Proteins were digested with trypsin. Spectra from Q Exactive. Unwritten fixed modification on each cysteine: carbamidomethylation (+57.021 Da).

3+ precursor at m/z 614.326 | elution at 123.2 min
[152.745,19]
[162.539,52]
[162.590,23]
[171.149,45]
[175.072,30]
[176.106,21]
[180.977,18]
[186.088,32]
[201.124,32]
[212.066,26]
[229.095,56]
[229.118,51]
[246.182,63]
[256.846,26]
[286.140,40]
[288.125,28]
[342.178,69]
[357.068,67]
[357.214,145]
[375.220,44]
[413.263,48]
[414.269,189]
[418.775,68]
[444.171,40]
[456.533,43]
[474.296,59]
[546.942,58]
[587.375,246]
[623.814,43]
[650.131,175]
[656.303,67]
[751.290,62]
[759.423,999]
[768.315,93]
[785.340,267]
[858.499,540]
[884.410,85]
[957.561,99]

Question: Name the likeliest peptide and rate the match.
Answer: NNINAEEVVVGDLVEVK [0.99]

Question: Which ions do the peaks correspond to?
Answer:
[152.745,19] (unknown)
[162.539,52] (unknown)
[162.590,23] (unknown)
[171.149,45] (unknown)
[175.072,30] (unknown)
[176.106,21] (unknown)
[180.977,18] (unknown)
[186.088,32] (internal NA)
[201.124,32] (internal EV-CO)
[212.066,26] (b2-NH3)
[229.095,56] (b2)
[229.118,51] (internal EV)
[246.182,63] (y2)
[256.846,26] (unknown)
[286.140,40] (internal GDL)
[288.125,28] (unknown)
[342.178,69] (b3)
[357.068,67] (unknown)
[357.214,145] (y3-H2O)
[375.220,44] (y3)
[413.263,48] (unknown)
[414.269,189] (unknown)
[418.775,68] (unknown)
[444.171,40] (internal NAEE)
[456.533,43] (unknown)
[474.296,59] (y4)
[546.942,58] (unknown)
[587.375,246] (y5)
[623.814,43] (unknown)
[650.131,175] (unknown)
[656.303,67] (b6)
[751.290,62] (unknown)
[759.423,999] (y7)
[768.315,93] (b7-NH3)
[785.340,267] (b7)
[858.499,540] (y8)
[884.410,85] (b8)
[957.561,99] (y9)

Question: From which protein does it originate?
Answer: Sodium/potassium-transporting ATPase subunit alpha (LOC113044615, A0A6P6JLB6, Carassius auratus), residues 181 to 197.

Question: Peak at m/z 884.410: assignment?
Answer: Peak m/z 884.410 -> b8: the first 8 residues (NNINAEEV), charge 1+.

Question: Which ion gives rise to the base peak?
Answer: Peak m/z 759.423 -> y7: the last 7 residues (GDLVEVK), charge 1+.

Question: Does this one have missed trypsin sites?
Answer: There are none.